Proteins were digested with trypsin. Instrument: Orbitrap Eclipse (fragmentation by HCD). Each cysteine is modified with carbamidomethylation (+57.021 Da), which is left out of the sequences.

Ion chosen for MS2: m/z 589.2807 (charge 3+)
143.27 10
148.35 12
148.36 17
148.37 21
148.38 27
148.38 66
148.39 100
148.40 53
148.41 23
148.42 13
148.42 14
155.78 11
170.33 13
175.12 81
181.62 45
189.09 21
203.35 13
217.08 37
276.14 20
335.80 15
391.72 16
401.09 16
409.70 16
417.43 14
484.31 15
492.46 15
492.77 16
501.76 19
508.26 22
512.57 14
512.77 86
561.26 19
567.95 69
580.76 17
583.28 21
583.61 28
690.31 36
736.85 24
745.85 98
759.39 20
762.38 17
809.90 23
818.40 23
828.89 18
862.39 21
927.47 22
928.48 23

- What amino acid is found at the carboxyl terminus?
  The residue is arginine (R).

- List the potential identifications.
  M[Oxidation]KTEEELAKEEQER (99%)

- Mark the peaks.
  {"175.12": "y1", "276.14": "b2", "409.70": "y6^2", "501.76": "y8^2", "561.26": "y4", "567.95": "precursor-CH4SO^3", "583.28": "precursor-H2O^3", "583.61": "precursor-H2O^3 M+1", "690.31": "y5", "736.85": "y12-H2O^2", "745.85": "y12^2", "809.90": "y13^2", "818.40": "y6"}

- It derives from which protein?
  NOP14 nucleolar protein (Nop14, A0A8C2LPU1), residues 270 to 283.